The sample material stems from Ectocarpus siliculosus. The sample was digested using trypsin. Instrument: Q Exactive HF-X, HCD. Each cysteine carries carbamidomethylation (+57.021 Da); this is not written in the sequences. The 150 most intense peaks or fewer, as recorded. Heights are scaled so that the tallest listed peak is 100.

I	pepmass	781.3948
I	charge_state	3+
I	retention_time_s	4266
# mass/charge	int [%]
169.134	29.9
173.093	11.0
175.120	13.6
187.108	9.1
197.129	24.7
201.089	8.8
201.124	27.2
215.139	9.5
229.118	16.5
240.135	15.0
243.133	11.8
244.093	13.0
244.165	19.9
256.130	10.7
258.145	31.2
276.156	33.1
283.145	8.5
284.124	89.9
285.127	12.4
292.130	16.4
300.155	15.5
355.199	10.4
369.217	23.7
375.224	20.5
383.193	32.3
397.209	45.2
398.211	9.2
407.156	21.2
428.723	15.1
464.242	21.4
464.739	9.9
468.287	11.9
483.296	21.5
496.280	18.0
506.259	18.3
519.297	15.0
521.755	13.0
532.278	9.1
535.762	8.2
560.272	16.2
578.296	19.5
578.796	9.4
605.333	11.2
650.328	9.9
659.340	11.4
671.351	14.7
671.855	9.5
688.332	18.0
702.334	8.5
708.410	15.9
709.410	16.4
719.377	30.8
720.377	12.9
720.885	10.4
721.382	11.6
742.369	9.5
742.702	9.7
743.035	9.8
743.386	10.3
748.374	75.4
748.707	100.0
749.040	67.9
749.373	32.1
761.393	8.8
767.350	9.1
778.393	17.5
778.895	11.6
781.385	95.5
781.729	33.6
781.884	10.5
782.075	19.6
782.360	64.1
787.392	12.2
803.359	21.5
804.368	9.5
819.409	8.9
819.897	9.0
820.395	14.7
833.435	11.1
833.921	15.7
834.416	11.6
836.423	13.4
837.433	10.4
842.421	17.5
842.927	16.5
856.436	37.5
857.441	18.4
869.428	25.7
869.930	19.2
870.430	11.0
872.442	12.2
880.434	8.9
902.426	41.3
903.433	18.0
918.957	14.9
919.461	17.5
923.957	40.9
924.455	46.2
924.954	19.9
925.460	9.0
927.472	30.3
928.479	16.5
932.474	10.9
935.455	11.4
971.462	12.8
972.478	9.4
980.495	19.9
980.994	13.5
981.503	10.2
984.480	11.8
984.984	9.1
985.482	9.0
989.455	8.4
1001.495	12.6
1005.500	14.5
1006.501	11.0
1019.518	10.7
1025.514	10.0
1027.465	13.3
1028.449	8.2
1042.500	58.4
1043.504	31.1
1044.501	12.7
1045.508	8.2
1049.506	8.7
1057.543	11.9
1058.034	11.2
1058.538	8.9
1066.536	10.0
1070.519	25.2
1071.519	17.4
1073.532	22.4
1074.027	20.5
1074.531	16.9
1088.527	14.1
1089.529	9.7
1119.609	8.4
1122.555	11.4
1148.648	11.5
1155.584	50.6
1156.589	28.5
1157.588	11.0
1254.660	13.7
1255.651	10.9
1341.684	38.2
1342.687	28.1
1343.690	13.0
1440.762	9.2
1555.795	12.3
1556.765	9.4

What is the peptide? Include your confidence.
VPGEIYQDVSVLDAHNVMVEK (confidence 0.90); or PVGEIYQDVSVLDAHNVMVEK (confidence 0.10)
These differ by one swap of neighbours.

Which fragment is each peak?
276.156 y2, 375.224 y3, 605.333 y5, 719.377 y6, 856.436 y7, 428.723 y7++, 927.472 y8, 464.242 y8++, 1042.500 y9, 521.755 y9++, 1155.584 y10, 578.296 y10++, 1254.660 y11, 1341.684 y12, 671.351 y12++, 1440.762 y13, 778.393 y14++, 842.421 y15++, 923.957 y16++, 980.495 y17++, 1073.532 y19++, 748.374 y20+++, 197.129 b2, 383.193 b4, 496.280 b5, 659.340 b6, 787.392 b7, 902.426 b8, 1001.495 b9, 1088.527 b10, 869.428 b16++, 918.957 b17++, 984.480 b18++, 258.145 y2-H2O, 1070.519 b10-H2O, 169.134 a2, 355.199 a4, 187.108 int VS, 201.124 int LD-CO, 215.139 int EI-CO, 229.118 int LD, 243.133 int EI, 244.093 int QD, 284.124 int PGE, 292.130 int YQ, 300.155 int GEI, 397.209 int PGEI, 407.156 int YQD, 560.272 int PGEIY, 688.332 int PGEIYQ, 285.127 int PGE isotope, 398.211 int PGEI isotope, 464.739 y8++ isotope, 578.796 y10++ isotope, 671.855 y12++ isotope, 720.377 y6 isotope, 721.382 y6 2nd isotope, 748.707 y20+++ isotope, 749.040 y20+++ 2nd isotope, 749.373 y20+++ 3rd isotope, 778.895 y14++ isotope, 842.927 y15++ isotope, 857.441 y7 isotope, 869.930 b16++ isotope, 870.430 b16++ 2nd isotope, 903.433 b8 isotope, 919.461 b17++ isotope, 924.455 y16++ isotope, 924.954 y16++ 2nd isotope, 925.460 y16++ 3rd isotope, 928.479 y8 isotope, 980.994 y17++ isotope, 981.503 y17++ 2nd isotope, 984.984 b18++ isotope, 985.482 b18++ 2nd isotope, 1043.504 y9 isotope, 1044.501 y9 2nd isotope, 1045.508 y9 3rd isotope, 1071.519 b10-H2O isotope, 1074.027 y19++ isotope, 1074.531 y19++ 2nd isotope, 1089.529 b10 isotope, 1156.589 y10 isotope, 1157.588 y10 2nd isotope, 1342.687 y12 isotope, 1343.690 y12 2nd isotope